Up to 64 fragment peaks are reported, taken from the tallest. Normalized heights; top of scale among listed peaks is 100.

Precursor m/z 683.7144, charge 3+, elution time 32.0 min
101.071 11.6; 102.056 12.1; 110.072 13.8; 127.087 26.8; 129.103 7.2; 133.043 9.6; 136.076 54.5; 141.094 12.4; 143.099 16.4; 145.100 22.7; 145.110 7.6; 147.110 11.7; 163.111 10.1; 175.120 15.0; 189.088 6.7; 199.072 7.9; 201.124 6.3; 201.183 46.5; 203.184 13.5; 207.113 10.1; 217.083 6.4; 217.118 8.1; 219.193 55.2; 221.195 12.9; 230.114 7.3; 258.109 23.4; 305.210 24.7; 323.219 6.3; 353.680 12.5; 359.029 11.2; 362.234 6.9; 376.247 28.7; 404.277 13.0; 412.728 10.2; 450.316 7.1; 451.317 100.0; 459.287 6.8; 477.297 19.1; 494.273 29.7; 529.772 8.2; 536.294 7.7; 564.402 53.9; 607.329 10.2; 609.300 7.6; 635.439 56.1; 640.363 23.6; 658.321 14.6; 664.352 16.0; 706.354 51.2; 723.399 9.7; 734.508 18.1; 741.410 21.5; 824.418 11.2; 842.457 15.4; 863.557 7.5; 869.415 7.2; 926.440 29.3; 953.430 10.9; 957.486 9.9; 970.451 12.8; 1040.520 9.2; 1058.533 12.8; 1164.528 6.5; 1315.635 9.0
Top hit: [iTRAQ8plex]-ATYTTN[Deamidated]TQEVALK[iTRAQ8plex] - 0.99
Modified residues: an iTRAQ 8-plex tag on the N-terminus, deamidation on N6 and an iTRAQ 8-plex tag on K13
Precursor mass error: -1.8 ppm
Share of listed intensity explained: 42%
Bonds covered: 12 of 12
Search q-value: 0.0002
Species: Penaeus vannamei
Residues the ladder does not order: none
Fragment matches: 101.071 [imm(Q)]; 102.056 [imm(E)]; 136.076 [imm(Y)]; 376.247 [b1]; 451.317 [y1]; 459.287 [b2-18]; 477.297 [b2]; 564.402 [y2]; 635.439 [y3]; 640.363 [b3]; 723.399 [b4-18]; 734.508 [y4]; 741.410 [b4]; 842.457 [b5]; 863.557 [y5]; 957.486 [b6]; 1040.520 [b7-18]; 1058.533 [b7]; 1315.635 [b9]

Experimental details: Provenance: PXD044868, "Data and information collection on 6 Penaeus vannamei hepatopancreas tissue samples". Sample origin: Penaeus vannamei. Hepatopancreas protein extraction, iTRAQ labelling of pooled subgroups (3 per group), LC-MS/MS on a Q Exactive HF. Sample conditions: material: hepatopancreas; treatment: white spot syndrome virus infection; time: 12 h post infection. The proteins had been digested by trypsin. Instrument used: Q Exactive HF.